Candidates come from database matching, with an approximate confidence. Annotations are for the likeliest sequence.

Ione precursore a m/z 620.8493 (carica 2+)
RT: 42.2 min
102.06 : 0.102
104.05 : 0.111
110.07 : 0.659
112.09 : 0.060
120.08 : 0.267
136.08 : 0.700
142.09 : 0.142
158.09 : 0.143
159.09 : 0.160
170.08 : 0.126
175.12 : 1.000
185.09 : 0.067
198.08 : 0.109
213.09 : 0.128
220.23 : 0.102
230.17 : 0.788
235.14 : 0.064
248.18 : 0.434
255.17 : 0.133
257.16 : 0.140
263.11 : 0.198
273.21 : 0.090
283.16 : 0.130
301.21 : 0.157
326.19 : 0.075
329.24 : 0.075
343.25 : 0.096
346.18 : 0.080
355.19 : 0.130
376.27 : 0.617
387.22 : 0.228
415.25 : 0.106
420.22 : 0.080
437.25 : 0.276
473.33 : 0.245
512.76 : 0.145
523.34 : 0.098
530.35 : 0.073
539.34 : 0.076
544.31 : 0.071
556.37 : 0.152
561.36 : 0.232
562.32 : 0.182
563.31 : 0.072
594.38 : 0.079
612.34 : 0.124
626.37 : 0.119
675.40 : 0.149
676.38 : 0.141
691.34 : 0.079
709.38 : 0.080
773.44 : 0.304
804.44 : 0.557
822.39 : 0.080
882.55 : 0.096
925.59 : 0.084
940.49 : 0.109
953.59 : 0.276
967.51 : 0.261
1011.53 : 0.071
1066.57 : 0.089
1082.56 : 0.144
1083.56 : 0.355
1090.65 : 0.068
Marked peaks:
102.06	imm E
112.09	imm R-NH3
120.08	imm F
136.08	imm Y
158.09	y1-NH3
175.12	y1
230.17	cleaved tag
257.16	y2-NH3
273.21	a1
301.21	b1
415.25	b2
420.22	y3-NH3
437.25	y3
544.31	b3-H2O
562.32	b3
612.34	p-NH3(2+)
675.40	b4
804.44	b5
940.49	y7
967.51	b6
1066.57	b7
Putative peptide: (tmt)-ANFLEYVR (prob. 99%)
Calculated monoisotopic mass: 1239.6815 Da
Mass error: +2.1 ppm
Intensity explained: 44%
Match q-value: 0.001
Protein: Peptidyl-prolyl cis-trans isomerase (DQK91_13700, A0A6P1ZFC3)
Position in protein: 25-32
Protein's organism: Oceanidesulfovibrio marinus
Residues the ladder does not order: none

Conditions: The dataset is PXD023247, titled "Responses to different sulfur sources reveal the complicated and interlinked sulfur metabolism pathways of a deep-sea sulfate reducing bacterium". Species sampled: Oceanidesulfovibrio marinus. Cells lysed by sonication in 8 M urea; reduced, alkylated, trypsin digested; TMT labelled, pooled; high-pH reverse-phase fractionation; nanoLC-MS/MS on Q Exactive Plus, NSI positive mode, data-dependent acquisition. Experimental condition: run type: fraction series; strain: CS1; material: cells. The protease here was trypsin. Acquisition: HCD on Q Exactive Plus.